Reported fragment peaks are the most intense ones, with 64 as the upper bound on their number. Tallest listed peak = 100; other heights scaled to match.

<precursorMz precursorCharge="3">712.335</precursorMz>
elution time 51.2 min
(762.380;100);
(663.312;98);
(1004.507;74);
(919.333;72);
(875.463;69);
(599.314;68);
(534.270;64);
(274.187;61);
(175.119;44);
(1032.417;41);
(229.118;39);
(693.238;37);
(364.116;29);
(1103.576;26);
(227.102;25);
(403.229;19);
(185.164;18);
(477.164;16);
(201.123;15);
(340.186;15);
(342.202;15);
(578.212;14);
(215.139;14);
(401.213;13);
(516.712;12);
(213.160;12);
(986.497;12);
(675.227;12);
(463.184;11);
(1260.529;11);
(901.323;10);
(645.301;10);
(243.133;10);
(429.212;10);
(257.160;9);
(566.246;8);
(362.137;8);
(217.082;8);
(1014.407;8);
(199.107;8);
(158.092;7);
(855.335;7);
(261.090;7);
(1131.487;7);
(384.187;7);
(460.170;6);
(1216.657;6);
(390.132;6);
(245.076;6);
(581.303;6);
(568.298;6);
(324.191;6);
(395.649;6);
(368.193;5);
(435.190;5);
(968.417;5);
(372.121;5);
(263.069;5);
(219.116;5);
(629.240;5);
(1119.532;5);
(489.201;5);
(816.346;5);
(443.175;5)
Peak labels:
| m/z | ion |
|---|---|
| 158.092 | y1-NH3 |
| 175.119 | y1 |
| 185.164 | int LV-CO |
| 199.107 | int PE-CO |
| 201.123 | int VE-CO |
| 213.160 | int LV |
| 215.139 | int EL-CO |
| 217.082 | b2 |
| 227.102 | int PE |
| 229.118 | int VE |
| 243.133 | int EL |
| 257.160 | y2-NH3 |
| 261.090 | int EM |
| 263.069 | int DM[+15.9949] |
| 274.187 | y2 |
| 324.191 | int ELV-H2O |
| 340.186 | int PEL |
| 342.202 | int ELV |
| 362.137 | int DM[+15.9949]V |
| 364.116 | b3 |
| 372.121 | int EME-H2O |
| 390.132 | int EME |
| 403.229 | y3 |
| 435.190 | a4 |
| 463.184 | b4 |
| 477.164 | int DM[+15.9949]VD |
| 489.201 | int VEME |
| 534.270 | y4 |
| 568.298 | int PELVE |
| 578.212 | b5 |
| 629.240 | b6-CH4SO |
| 645.301 | y5-H2O |
| 663.312 | y5 |
| 675.227 | b6-H2O |
| 693.238 | b6 |
| 762.380 | y6 |
| 855.335 | b8-CH4SO |
| 875.463 | y7 |
| 901.323 | b8-H2O |
| 919.333 | b8 |
| 968.417 | b9-CH4SO |
| 986.497 | y8-H2O |
| 1004.507 | y8 |
| 1014.407 | b9-H2O |
| 1032.417 | b9 |
| 1103.576 | y9 |
| 1131.487 | b10 |
| 1216.657 | y10 |
| 1260.529 | b11 |
Candidates, best first:
- TDM[+15.9949]VDDPELVELVEMEVR 99%
Mods: oxidation on M3
Molecular formula: C89H147N21O35S2
Explained intensity: 87%
Backbone bonds with an ion: 15 of 17
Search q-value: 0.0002
Protein match: Elongation factor Tu (tuf, B5Y989)
Protein positions: 138-155
Precursor neutral mass: 2133.983 Da
Residues the ladder does not order: T1-D2, P7-E8

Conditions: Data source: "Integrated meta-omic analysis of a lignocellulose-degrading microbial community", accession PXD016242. Experimental condition: organism: SEM1b microbial consortium (Ruminiclostridium thermocellum, Coprothermobacter proteolyticus, Methanothermobacter thermautotrophicus and others); material: cells from culture; medium: spruce cellulose medium; time: 18 h. Digestion was done with trypsin. Peptides were fragmented with HCD and the spectra were recorded on Q Exactive.